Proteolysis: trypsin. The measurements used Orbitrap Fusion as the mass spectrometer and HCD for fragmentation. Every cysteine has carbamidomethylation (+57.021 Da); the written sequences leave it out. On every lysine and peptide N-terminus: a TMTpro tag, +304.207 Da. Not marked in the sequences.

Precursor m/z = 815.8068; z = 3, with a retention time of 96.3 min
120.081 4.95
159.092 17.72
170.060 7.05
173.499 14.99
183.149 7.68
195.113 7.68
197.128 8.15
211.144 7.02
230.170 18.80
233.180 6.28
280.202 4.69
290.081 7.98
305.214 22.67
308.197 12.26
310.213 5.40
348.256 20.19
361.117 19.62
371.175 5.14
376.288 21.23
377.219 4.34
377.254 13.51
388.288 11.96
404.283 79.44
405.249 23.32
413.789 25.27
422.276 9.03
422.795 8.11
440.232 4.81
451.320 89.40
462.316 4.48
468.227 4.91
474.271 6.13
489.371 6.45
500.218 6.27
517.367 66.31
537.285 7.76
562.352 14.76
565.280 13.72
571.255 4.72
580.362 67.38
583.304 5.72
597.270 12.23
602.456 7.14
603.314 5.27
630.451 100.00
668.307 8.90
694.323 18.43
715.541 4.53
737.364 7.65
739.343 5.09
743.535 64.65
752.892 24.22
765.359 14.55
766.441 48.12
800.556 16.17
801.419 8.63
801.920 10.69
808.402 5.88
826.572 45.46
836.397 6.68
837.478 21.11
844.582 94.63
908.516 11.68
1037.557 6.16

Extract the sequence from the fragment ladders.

The neutral mass is 2444.399 Da for the 3+ precursor at m/z 815.8068.

The y ladder begins at 19.018 (water plus a proton) and is read from the C-terminus:
y1 451.320: +432.302 = K(+304.21)
y2 580.362: +129.042 = E
y3 766.441: +186.079 = W
y4 837.478: +71.037 = A
y5 908.516: +71.038 = A
y6 1037.557: +129.041 = E
Intact peptide (MH+) less the final y ion: 1407.85 = a gap, not read here

b ladder from the N-terminus, baseline proton = 1.007:
b1 404.283: +403.276 = V with the terminal +304.21
b2 517.367: +113.084 = L/I
b3 630.451: +113.084 = L/I
b4 743.535: +113.084 = L/I
b5 844.582: +101.047 = T

Given the precursor mass, the b ion at 844.582 and the y ion at 1037.557 break bonds that are 564.27 apart: a gap, not read here

What the steps support is VLLLT<564.27>EAAWEK; they leave the rest open. L is written for L/I.

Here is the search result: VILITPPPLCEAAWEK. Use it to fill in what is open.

564.27 = PPPLC[Carbamidomethyl] (calculated 564.273)
The peptide's calculated mass is 2444.400 Da.

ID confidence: 99%
Fragment assignments:
451.320 y1
580.362 y2
766.441 y3
837.478 y4
908.516 y5
1037.557 y6
752.892 y10(2+)
801.419 y11(2+)
404.283 b1
517.367 b2
630.451 b3
743.535 b4
844.582 b5
562.352 y2-H2O
826.572 b5-H2O
376.288 a1
489.371 a2
602.456 a3
715.541 a4
183.149 internal PL-CO
195.113 internal PP
211.144 internal PL
290.081 internal CE
308.197 internal PPL
361.117 internal CEA
371.175 internal PLC
405.249 internal PPPL
468.227 internal PPLC
500.218 internal PLCE
565.280 internal PPPLC
571.255 internal PLCEA
597.270 internal PPLCE
668.307 internal PPLCEA
694.323 internal PPPLCE
159.092 immonium W
305.214 whole tag
801.920 y11(2+) M+1